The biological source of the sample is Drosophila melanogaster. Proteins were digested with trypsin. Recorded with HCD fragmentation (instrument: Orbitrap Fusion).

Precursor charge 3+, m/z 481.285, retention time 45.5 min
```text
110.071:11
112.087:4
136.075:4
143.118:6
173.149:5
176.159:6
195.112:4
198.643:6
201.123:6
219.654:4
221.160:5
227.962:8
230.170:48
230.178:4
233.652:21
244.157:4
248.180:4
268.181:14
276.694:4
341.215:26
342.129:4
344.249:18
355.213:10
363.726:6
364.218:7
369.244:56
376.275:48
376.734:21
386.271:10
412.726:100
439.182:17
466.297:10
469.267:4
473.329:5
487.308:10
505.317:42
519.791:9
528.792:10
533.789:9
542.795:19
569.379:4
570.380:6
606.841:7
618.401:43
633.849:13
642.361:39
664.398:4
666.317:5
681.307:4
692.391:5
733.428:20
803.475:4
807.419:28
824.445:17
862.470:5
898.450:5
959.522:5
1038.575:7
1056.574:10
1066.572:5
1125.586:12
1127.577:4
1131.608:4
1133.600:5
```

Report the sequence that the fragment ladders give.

Precursor neutral mass is 1440.833 Da (m/z 481.285, charge state 3+).

y series, reading in from the C-terminus, initial value water plus a proton (19.018):
y1 376.275: +357.257 = K(+229.16)
y2 505.317: +129.042 = E
y3 618.401: +113.084 = L/I
y4 733.428: +115.027 = D
y5 862.470: +129.042 = E
y6 959.522: +97.052 = P
y7 1056.574: +97.052 = P
Delta mass, final y ion to intact peptide (MH+): 385.27 = R with the terminal +229.16

b-ion ladder, read starting at the N-terminus, from a single proton (1.007):
b1 386.271: +385.264 = R with the terminal +229.16
b 824.445: +438.174 = a stretch of undetermined residues
b 1066.572: +242.127 = a gap that fits E + L/I (order open)
Subtracting water and the last b ion from MH+: 357.26 = K(+229.16)

We match the spectrum to [TMT6plex]-RPPEDLEK[TMT6plex], calculated mass 1440.834 Da. The steps do not tell L from I, so the letters chosen there are not shown by the ladders.

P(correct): 0.99
Assignments: {"y1": 376.275, "y2": 505.317, "y3": 618.401, "y4": 733.428, "y5": 862.470, "y6": 959.522, "y7": 1056.574, "y7^2": 528.792, "b1": 386.271, "b4^2": 355.213, "b5": 824.445, "b5^2": 412.726, "b6^2": 469.267, "b7": 1066.572, "b7^2": 533.789, "y2-H2O": 487.308, "y2-H2O^2": 244.157, "y7-H2O": 1038.575, "y7-H2O^2": 519.791, "b2-NH3": 466.297, "b2-NH3^2": 233.652, "b4-NH3": 692.391, "b5-NH3": 807.419, "internal-PP": 195.112, "internal-PED": 342.129, "internal-PPED": 439.182, "internal-PPEDLE": 681.307, "immonium R-NH3": 112.087, "whole tag": 230.170}